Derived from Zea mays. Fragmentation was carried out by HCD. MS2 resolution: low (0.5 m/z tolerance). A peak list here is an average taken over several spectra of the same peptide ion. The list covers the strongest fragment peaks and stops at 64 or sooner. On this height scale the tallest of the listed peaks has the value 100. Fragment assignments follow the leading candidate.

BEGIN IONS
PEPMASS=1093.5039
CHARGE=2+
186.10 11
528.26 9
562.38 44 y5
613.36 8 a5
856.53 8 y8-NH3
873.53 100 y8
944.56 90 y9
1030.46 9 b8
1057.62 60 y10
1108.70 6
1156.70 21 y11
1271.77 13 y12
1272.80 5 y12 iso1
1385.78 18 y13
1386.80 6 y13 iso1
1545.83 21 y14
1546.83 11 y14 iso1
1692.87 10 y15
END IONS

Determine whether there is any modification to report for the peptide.
Yes, carbamidomethylation on C3 and carbamidomethylation on C6.

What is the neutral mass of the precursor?
2184.993 Da, from (m/z − 1.00728) × 2.

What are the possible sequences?
- LGC[+57.0215]YFC[+57.0215]NDVIAPVDSVSNR | 0.99

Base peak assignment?
That's y8 at m/z 873.53, in other words the last 8 residues (PVDSVSNR), charge 1+.